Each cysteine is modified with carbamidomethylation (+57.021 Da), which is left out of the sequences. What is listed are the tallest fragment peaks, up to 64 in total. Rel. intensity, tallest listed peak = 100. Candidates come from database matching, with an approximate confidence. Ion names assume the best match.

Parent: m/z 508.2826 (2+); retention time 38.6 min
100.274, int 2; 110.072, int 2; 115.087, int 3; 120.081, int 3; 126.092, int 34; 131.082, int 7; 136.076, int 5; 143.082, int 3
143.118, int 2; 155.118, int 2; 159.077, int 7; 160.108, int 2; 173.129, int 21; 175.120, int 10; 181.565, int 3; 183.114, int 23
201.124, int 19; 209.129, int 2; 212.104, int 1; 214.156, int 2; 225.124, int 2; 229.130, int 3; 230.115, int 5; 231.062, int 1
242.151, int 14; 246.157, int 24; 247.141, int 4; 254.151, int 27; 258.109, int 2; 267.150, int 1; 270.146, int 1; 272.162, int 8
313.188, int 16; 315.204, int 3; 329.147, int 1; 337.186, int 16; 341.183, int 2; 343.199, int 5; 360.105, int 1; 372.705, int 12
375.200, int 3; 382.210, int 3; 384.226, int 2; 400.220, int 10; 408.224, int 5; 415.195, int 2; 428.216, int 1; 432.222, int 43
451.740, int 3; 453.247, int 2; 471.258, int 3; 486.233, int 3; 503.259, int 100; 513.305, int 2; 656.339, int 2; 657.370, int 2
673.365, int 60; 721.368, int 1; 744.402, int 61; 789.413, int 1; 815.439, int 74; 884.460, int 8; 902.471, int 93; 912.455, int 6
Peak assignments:
m/z 175.120: y1 +R
m/z 246.157: y2 +A
m/z 375.200: y3 +E
m/z 432.222: y4 +G
m/z 503.259: y5 +A
m/z 673.365: y6 +K[Acetyl]
m/z 337.186: y6²⁺
m/z 744.402: y7 +A
m/z 372.705: y7²⁺
m/z 815.439: y8 +A
m/z 408.224: y8²⁺
m/z 902.471: y9 +S
m/z 451.740: y9²⁺
m/z 201.124: b2 +IS
m/z 272.162: b3 +A
m/z 343.199: b4 +A
m/z 513.305: b5 +K[Acetyl]
m/z 229.130: y2-NH3
m/z 415.195: y4-NH3
m/z 486.233: y5-NH3
m/z 656.339: y6-NH3
m/z 884.460: y9-H2O
m/z 183.114: b2-H2O
m/z 254.151: b3-H2O
m/z 173.129: a2
m/z 315.204: a4
m/z 115.087: internal AA-CO
m/z 131.082: internal SA-CO
m/z 143.082: internal AA
m/z 159.077: internal SA
m/z 212.104: internal SAA-H2O
m/z 214.156: internal AK[Acetyl]-CO
m/z 230.115: internal SAA
m/z 242.151: internal AK[Acetyl]
m/z 258.109: internal AGE
m/z 313.188: internal AAK[Acetyl]
m/z 329.147: internal AGEA
m/z 384.226: internal AAK[Acetyl]A
m/z 400.220: internal SAAK[Acetyl]
m/z 428.216: internal K[Acetyl]AGE
m/z 126.092: immonium K(ac)-NH3
m/z 143.118: immonium K(ac)
Proposed peptide: ISAAK[Acetyl]AGEAR
Est. probability: 0.99
PTMs: acetylation on K5 | Formula: C42H74N14O15 | Error: +4.8 ppm | Bonds covered: 9 of 9 | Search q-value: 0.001 | Precursor neutral mass: 1014.551 Da | Peptide ends: one end was not made by the enzyme

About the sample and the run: The biological source of the sample is Saccharomyces cerevisiae. Experimental condition: material: cells; medium: medium lacking leucine and uracil. The proteins underwent trypsin digestion. Spectra from Orbitrap Eclipse, fragmentation method HCD.